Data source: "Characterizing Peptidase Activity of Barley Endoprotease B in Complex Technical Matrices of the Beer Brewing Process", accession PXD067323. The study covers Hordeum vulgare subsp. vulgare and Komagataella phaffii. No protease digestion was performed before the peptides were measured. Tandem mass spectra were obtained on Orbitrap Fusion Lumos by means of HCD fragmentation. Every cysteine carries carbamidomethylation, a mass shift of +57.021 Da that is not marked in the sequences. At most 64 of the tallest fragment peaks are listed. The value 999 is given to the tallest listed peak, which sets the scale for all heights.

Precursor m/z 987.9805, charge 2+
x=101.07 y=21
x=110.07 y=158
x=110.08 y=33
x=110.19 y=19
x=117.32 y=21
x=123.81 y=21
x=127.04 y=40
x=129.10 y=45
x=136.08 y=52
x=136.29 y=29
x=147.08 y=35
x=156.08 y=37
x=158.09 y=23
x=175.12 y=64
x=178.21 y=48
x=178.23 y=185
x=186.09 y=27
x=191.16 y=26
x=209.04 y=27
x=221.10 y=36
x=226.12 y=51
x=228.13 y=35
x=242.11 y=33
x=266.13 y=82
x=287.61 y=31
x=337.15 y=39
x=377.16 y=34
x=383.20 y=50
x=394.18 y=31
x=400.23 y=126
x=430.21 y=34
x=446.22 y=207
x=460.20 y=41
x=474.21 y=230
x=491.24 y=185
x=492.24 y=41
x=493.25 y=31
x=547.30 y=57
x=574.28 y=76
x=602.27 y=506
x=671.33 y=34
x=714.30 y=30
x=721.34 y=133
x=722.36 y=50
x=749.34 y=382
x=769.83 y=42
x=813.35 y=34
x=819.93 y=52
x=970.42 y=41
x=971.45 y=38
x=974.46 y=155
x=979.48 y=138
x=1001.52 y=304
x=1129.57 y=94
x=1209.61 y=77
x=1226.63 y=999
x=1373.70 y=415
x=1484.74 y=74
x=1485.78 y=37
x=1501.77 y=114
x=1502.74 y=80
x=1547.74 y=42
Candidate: [-17.0265]-QPQHQFPQPTQQFPQR - 0.99
Mods: cyclisation to pyroglutamate on the N-terminus; Chemical formula: C89H127N27O25; Theoretical neutral mass: 1973.9496 Da; Precursor error: -1.6 ppm; Share of listed intensity explained: 76%; Observed mass: 1973.946 Da; Order not fixed by the main ion series: Q1-Q3, P9-Q12, P14-Q15
Fragment ions:
x=101.07 y=21 [immonium Q]
x=110.07 y=158 [immonium H]
x=110.08 y=33 [n/a]
x=110.19 y=19 [n/a]
x=117.32 y=21 [n/a]
x=123.81 y=21 [n/a]
x=127.04 y=40 [n/a]
x=129.10 y=45 [n/a]
x=136.08 y=52 [n/a]
x=136.29 y=29 [n/a]
x=147.08 y=35 [n/a]
x=156.08 y=37 [n/a]
x=158.09 y=23 [y1-NH3]
x=175.12 y=64 [y1]
x=178.21 y=48 [n/a]
x=178.23 y=185 [n/a]
x=186.09 y=27 [n/a]
x=191.16 y=26 [n/a]
x=209.04 y=27 [n/a]
x=221.10 y=36 [n/a]
x=226.12 y=51 [int(PQ)]
x=228.13 y=35 [n/a]
x=242.11 y=33 [n/a]
x=266.13 y=82 [int(QH)]
x=287.61 y=31 [n/a]
x=337.15 y=39 [b3]
x=377.16 y=34 [n/a]
x=383.20 y=50 [y3-NH3]
x=394.18 y=31 [n/a]
x=400.23 y=126 [y3]
x=430.21 y=34 [n/a]
x=446.22 y=207 [a4]
x=460.20 y=41 [n/a]
x=474.21 y=230 [b4]
x=491.24 y=185 [int(PQHQ)]
x=492.24 y=41 [n/a]
x=493.25 y=31 [n/a]
x=547.30 y=57 [y4]
x=574.28 y=76 [a5]
x=602.27 y=506 [b5]
x=671.33 y=34 [n/a]
x=714.30 y=30 [n/a]
x=721.34 y=133 [a6]
x=722.36 y=50 [n/a]
x=749.34 y=382 [b6]
x=769.83 y=42 [n/a]
x=813.35 y=34 [n/a]
x=819.93 y=52 [n/a]
x=970.42 y=41 [n/a]
x=971.45 y=38 [n/a]
x=974.46 y=155 [b8]
x=979.48 y=138 [precursor-NH3++]
x=1001.52 y=304 [y8]
x=1129.57 y=94 [y9]
x=1209.61 y=77 [y10-NH3]
x=1226.63 y=999 [y10]
x=1373.70 y=415 [y11]
x=1484.74 y=74 [y12-NH3]
x=1485.78 y=37 [n/a]
x=1501.77 y=114 [y12]
x=1502.74 y=80 [n/a]
x=1547.74 y=42 [n/a]